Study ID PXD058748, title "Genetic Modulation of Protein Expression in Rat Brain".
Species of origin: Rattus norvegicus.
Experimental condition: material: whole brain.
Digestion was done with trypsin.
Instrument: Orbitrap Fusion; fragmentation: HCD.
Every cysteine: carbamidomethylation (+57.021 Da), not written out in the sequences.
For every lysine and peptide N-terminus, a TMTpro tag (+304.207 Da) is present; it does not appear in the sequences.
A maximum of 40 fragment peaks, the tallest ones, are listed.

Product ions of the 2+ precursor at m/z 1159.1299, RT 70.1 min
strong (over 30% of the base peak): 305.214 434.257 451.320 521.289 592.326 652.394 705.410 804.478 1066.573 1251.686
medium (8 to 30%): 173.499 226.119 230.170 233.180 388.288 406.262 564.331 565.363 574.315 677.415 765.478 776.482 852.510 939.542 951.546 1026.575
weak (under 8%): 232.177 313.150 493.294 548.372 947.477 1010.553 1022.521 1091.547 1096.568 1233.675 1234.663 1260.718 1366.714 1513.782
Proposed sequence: ESALVFDPQSSSISNK
Reliability: almost certain, 99%
Modified residues: only the fixed ones | Formula: C89[13C]14H167N21[15N]4O34 | Calculated monoisotopic mass: 2316.2458 Da | Share of listed intensity explained: 88% | Bonds covered: 14 of 15 | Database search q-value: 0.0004 | Protein: Aminopeptidase N (Anpep, P15684) | Species: Rattus norvegicus | Measured neutral mass: 2316.245 Da | Residues whose order the peaks leave open: P8-Q9
What each peak is:
b4: 705.410
b7: 1066.573
b3: 592.326
b5: 804.478
y9: 1251.686
y3: 652.394
b1: 434.257
y1: 451.320
b2: 521.289
intact tag: 305.214
y2: 565.363
b6: 951.546
y5: 852.510
a4: 677.415
y7: 1026.575
a3: 564.331
y6: 939.542
y4: 765.478
a1: 406.262
a5: 776.482
int(PQ): 226.119
b3-H2O: 574.315
y11: 1513.782
y9-NH3: 1234.663
y9-H2O: 1233.675
a2: 493.294
y10: 1366.714
int(PQS): 313.150